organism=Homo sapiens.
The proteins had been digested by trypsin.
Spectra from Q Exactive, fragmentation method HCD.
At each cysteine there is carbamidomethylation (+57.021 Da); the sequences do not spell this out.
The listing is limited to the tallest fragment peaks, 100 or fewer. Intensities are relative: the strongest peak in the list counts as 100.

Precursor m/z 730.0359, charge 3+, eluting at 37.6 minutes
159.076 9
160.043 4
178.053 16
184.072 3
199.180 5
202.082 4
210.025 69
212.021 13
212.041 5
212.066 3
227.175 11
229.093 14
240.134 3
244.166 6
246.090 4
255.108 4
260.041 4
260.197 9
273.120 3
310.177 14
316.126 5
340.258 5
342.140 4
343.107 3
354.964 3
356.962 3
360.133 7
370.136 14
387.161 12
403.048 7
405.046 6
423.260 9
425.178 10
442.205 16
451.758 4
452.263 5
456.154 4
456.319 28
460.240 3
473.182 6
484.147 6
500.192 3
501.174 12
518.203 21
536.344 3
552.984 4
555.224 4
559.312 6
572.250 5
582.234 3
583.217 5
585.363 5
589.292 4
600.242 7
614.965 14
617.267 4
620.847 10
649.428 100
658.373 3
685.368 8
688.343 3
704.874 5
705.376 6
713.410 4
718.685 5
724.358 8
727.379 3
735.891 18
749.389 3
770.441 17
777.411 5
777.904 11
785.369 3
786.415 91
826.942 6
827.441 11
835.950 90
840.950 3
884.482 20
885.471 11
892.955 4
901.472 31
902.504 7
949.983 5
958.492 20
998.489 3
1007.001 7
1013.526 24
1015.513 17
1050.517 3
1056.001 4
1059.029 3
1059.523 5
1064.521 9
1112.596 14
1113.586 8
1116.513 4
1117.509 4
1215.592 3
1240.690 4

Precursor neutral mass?
2187.086 Da = 3 × (m/z − 1.00728).

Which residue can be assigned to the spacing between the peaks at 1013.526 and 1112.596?
The distance between the peaks is 99.070, which fits the residue mass of valine (V), 99.068.

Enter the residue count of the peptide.
Number of residues: 20.

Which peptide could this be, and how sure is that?
ASNNMVTTEKVENGQEPVIK
Est. probability: 0.99

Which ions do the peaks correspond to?
b2: 159.08
int SN-H2O: 184.07
int SN: 202.08
int NN: 229.09
int NM: 246.09
b3-H2O: 255.11
y2: 260.20
b3: 273.12
int SNN: 316.13
int NNM: 360.13
b4-NH3: 370.14
b4: 387.16
y4: 456.32
int TTEK: 460.24
b5-H2O: 500.19
b5-NH3: 501.17
b5: 518.20
y5: 585.36
b6-NH3: 600.24
b6: 617.27
y11++: 620.85
y12++: 685.37
precursor-NH3+++: 724.36
y13-NH3++: 727.38
y13++: 735.89
y7: 770.44
y14-H2O++: 777.41
y14-NH3++: 777.90
y14++: 786.42
y15-H2O++: 826.94
y15-NH3++: 827.44
y15++: 835.95
y8: 884.48
y16-NH3++: 892.96
y16++: 901.47
y17-NH3++: 949.98
y17++: 958.49
y18-NH3++: 1007.00
y9: 1013.53
y18++: 1015.51
y19-NH3++: 1050.52
y19++: 1059.03
y19++ isotope: 1059.52
y10: 1112.60
y11: 1240.69